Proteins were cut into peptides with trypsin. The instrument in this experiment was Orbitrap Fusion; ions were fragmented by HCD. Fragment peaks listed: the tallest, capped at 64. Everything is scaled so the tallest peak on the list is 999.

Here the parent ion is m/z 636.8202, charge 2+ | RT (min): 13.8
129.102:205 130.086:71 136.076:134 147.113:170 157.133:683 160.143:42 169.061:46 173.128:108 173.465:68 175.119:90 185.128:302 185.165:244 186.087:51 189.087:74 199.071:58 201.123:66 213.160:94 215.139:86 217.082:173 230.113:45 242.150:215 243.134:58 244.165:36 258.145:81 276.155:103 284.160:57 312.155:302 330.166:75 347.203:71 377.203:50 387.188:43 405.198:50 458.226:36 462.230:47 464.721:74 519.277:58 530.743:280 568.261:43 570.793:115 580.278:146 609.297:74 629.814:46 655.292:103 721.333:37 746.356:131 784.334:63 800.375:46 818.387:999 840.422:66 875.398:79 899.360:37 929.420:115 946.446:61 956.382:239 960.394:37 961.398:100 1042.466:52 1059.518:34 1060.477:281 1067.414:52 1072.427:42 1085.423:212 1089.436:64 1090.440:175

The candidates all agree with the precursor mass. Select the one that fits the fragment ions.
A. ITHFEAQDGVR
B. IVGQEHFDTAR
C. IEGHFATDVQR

B; IVGQEHFDTAR. b and y ions matched in the spectrum: 3 for A, 10 for B and 3 for C.

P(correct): 99%
Ion assignments:
175.119,y1+
185.165,a2+
213.160,b2+
347.203,y3+
462.230,y4+
530.743,y9++
580.278,y10++
609.297,y5+
746.356,y6+
875.398,y7+
1042.466,y9-H2O+
1060.477,y9+
Another precursor seems to contribute: ALEGDESYEEK [z=2] - y1+ 147.113, b2+ 185.128, y2+ 276.155, y3+ 405.198, y4+ 568.261, y5+ 655.292, y6+ 784.334, y7+ 899.360, y8+ 956.382, y9+ 1085.423